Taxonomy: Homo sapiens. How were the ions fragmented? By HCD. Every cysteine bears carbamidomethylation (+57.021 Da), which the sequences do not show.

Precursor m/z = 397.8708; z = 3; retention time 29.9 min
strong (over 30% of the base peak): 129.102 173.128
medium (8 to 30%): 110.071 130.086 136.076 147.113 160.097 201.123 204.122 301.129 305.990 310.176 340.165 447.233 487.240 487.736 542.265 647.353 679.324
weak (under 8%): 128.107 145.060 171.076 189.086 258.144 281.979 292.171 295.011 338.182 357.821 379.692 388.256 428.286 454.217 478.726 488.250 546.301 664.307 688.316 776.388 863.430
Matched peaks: 147.113 [y1 +K] | 310.176 [y2 +Y] | 447.233 [y3 +H] | 546.301 [y4 +V] | 647.353 [y5 +T] | 776.388 [y6 +E] | 863.430 [y7 +S] | 201.123 [b2 +SL] | 129.102 [y1-H2O] | 130.086 [y1-NH3] | 379.692 [y6-H2O^2] | 487.240 [y8-H2O^2] | 487.736 [y8-NH3^2] | 173.128 [a2] | 301.129 [int. HY] | 338.182 [int. TVH] | 110.071 [imm. H] | 136.076 [imm. Y]
Best match: SLQSETVHYK
How sure: confident
Modifications: none | Molecular formula: C52H82N14O18 | Monoisotopic mass: 1190.5932 Da | Mass error: -2.2 ppm | Cleavages seen: 8 of 9 | Protein: E3 ubiquitin-protein ligase MGRN1 (MGRN1, O60291) | Position in protein: 155-164